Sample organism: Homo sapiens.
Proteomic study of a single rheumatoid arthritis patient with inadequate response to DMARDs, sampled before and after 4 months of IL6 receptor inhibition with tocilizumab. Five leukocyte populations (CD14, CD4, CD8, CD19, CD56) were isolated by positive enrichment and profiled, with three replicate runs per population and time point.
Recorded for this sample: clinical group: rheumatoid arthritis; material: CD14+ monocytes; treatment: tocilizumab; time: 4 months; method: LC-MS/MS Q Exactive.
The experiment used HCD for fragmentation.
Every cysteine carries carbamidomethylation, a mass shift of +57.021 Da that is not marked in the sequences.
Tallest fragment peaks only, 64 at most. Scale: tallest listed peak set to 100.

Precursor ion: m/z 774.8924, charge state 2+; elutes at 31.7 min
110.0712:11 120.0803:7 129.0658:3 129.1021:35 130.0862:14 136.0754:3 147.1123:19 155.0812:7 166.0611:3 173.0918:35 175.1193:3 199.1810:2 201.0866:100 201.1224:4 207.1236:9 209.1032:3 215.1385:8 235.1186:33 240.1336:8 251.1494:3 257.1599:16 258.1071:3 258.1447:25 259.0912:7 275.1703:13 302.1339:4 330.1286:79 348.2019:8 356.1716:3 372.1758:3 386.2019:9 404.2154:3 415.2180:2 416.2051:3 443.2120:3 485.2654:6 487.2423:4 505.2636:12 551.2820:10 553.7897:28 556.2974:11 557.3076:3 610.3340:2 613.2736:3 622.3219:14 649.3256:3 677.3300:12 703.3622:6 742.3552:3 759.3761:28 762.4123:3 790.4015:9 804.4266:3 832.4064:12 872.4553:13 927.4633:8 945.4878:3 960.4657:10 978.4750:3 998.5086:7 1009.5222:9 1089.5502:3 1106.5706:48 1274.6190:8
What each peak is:
m/z 201.0866: b2
m/z 330.1286: b3
m/z 1106.5706: y9
m/z 173.0918: a2
m/z 129.1021: y1-H2O
m/z 235.1186: PH internal
m/z 759.3761: y6
m/z 553.7897: y9^2+
m/z 258.1447: y2-NH3
m/z 147.1123: y1
m/z 257.1599: y2-H2O
m/z 130.0862: y1-NH3
m/z 622.3219: y5
m/z 275.1703: y2
m/z 872.4553: y7
m/z 677.3300: b6
m/z 505.2636: y8^2+
m/z 110.0712: immonium H
m/z 556.2974: PHIHA internal
m/z 551.2820: y4
m/z 207.1236: PH-CO internal
m/z 790.4015: b7
m/z 386.2019: y3-H2O
m/z 1009.5222: y8
m/z 1274.6190: b11
m/z 927.4633: b8
m/z 348.2019: LPH internal
m/z 259.0912: EE internal
m/z 998.5086: b9
m/z 120.0803: immonium F
m/z 703.3622: PHIHAF internal
m/z 302.1339: a3
m/z 404.2154: y3
m/z 251.1494: HI internal
m/z 443.2120: b4
m/z 356.1716: HAF internal
m/z 742.3552: y6-NH3
m/z 762.4123: a7
m/z 258.1071: EQ internal
m/z 209.1032: HA internal
m/z 372.1758: EEL internal
m/z 1089.5502: y9-NH3
m/z 649.3256: a6
m/z 415.2180: a4
m/z 610.3340: y10^2+
Matches:
1. AEELPHIHAFEQK [99%]
Chemical formula: C70H105N19O21
Mass error: -1.9 ppm
Intensity explained: 88%
Bond coverage: 11 of 12
Protein match: BolA-like protein 2 (BOLA2, Q9H3K6)
Taxon: Homo sapiens
Observed mass: 1547.770 Da